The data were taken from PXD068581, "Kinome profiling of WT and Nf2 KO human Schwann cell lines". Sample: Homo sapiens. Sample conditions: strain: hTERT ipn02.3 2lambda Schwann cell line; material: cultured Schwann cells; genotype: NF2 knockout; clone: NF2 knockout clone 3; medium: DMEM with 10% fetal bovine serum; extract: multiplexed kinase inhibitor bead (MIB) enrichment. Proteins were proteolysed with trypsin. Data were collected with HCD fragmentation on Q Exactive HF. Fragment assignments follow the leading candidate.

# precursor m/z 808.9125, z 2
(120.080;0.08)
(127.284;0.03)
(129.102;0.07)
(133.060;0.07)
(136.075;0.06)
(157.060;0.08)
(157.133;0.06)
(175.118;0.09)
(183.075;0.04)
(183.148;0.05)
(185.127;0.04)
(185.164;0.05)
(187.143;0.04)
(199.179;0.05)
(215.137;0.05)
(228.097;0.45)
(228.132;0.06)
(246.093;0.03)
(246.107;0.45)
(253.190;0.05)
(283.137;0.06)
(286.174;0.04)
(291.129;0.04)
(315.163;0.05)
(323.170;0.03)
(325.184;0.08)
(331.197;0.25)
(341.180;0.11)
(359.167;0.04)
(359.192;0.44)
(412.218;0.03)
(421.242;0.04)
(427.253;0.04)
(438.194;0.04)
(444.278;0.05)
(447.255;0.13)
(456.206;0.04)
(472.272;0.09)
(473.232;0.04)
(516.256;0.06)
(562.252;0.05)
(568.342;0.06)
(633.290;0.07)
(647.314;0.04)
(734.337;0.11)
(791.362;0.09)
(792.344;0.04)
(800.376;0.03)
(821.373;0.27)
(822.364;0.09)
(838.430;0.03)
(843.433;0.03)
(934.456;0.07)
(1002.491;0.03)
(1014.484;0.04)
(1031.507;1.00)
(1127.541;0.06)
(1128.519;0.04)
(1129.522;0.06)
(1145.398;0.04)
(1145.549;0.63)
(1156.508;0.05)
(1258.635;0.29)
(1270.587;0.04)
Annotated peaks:
y10	1031.507
y11	1145.549
b3-H2O	228.097
b3	246.107
b4	359.192
y12	1258.635
y8	821.373
a4	331.197
b4-H2O	341.180
y7	734.337
b5	472.272
y1	175.118
internal INP	325.184
b2-H2O	157.060
y6	633.290
y9	934.456
internal IN	228.132
internal AI-CO	157.133
y10++	516.256
y11-H2O	1127.541
a5	444.278
y5	562.252
internal AI	185.127
y10-NH3	1014.484
y11-NH3	1128.519
internal NPLS	412.218
Putative IDs:
#1 SSAIINPLSTAGNSER | 99%
Formula: C66H113N21O26
Calculated mass: 1615.8166 Da
Precursor mass error: -3.8 ppm
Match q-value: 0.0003
Source protein: Receptor-interacting serine/threonine-protein kinase 2 (RIPK2, O43353)
Organism: Homo sapiens
Residues the ladder does not order: S1-A3, G12-E15